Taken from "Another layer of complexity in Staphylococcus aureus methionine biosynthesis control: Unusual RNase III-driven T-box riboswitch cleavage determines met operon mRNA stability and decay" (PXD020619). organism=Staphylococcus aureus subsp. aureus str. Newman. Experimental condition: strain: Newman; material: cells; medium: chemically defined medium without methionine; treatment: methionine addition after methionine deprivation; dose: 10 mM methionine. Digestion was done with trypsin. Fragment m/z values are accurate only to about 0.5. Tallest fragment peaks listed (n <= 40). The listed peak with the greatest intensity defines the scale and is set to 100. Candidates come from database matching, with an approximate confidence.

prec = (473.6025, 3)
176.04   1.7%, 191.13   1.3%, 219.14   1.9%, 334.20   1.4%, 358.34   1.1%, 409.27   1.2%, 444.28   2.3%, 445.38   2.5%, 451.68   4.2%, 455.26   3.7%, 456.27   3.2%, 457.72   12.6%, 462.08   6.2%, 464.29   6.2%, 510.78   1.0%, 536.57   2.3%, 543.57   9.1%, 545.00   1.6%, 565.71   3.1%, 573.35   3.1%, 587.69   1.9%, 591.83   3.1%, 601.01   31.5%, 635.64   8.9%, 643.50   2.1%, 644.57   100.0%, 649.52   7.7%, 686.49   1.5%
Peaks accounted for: y4 at 444.28; y5 at 573.35; y6 at 686.49; y10^2 at 543.57; y11^2 at 601.01; y12^2 at 644.57; b2 at 219.14; y12-H2O^2 at 635.64
ID: MSDLKGTLELLAK
Confidence: secure, 99%
Elemental formula: C62H111N15O20S; Monoisotopic mass: 1417.7851 Da; Precursor mass error: +0.4 ppm; Intensity explained: 70%; Protein match: Phenylalanine--tRNA ligase alpha subunit (pheS, A6QG39); Residues: 226-238; Neutral mass: 1417.786 Da; Residues whose order the peaks leave open: L4-T7, L10-K13